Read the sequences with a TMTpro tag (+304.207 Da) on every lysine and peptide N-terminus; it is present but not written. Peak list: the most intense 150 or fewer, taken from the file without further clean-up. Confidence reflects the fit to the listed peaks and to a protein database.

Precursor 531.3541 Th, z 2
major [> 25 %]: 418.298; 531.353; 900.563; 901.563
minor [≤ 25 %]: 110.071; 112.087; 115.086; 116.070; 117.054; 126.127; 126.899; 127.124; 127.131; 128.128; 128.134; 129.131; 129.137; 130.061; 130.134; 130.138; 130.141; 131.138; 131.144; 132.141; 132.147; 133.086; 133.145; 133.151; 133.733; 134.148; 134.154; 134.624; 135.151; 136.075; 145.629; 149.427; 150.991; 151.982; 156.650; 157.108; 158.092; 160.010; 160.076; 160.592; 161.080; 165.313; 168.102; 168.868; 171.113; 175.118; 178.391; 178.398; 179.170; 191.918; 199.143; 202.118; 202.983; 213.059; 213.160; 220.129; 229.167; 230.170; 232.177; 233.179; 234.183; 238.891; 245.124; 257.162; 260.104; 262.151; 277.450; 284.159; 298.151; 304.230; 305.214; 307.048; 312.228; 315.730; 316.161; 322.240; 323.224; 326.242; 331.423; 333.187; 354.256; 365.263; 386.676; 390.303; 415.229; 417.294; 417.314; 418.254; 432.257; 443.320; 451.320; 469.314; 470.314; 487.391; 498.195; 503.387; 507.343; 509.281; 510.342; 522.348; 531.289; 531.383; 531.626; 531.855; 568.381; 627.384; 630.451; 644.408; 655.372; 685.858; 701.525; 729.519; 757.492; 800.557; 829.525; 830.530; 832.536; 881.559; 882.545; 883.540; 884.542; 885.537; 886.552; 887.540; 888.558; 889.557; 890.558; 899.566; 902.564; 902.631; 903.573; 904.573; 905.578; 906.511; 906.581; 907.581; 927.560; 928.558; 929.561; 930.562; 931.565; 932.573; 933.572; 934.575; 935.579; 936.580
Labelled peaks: 175.118 y1 +R, 262.151 y2 +S, 333.187 y3 +A, 432.257 y4 +V, 644.408 y6 +IV, 418.298 b1 +I, 630.451 b3 +IV, 729.519 b4 +V, 800.557 b5 +A, 157.108 y1-H2O, 158.092 y1-NH3, 245.124 y2-NH3, 316.161 y3-NH3, 415.229 y4-NH3, 257.162 y5-H2O^2+, 627.384 y6-NH3, 390.303 a1, 503.387 a2, 701.525 a4, 522.348 prec-H2O^2+, 531.353 prec^2+, 171.113 internal VA, 199.143 internal VV, 213.160 internal IV, 312.228 internal IVV, 112.087 R-NH3 immonium, 305.214 whole tag, 126.127 reporter, 127.124 reporter, 127.131 reporter, 128.128 reporter, 128.134 reporter, 129.131 reporter, 129.137 reporter, 130.134 reporter, 130.138 reporter, 130.141 reporter, 131.138 reporter, 131.144 reporter, 132.141 reporter, 132.147 reporter, 133.145 reporter, 133.151 reporter, 134.148 reporter, 134.154 reporter, 135.151 reporter, 531.855 prec^2+ iso1
Proposed peptide: IIVVASR (90%)
Modified residues: only the fixed ones
Elemental formula: C42[13C]7H89N11[15N]2O12
Precursor mass error: +0.7 ppm
Matched intensity: 60%
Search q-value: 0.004
Observed mass: 1060.694 Da
Residues the ladder does not order: I2-V3

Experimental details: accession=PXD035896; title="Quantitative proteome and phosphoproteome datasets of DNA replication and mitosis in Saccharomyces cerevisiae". The sample was obtained from Saccharomyces cerevisiae. Cells harvested by centrifugation, rinsed with 20% TCA, digested, TMT-labelled and multiplexed; proteome and phosphopeptide-enriched fractions analysed on Orbitrap Fusion Lumos and Orbitrap Eclipse. The sample: strain: W303; material: cells; genotype: wild type; medium: YEPD (yeast extract, peptone, glucose); method: TMT isobaric labelling. Protein cleavage by trypsin. The method of fragmentation was HCD.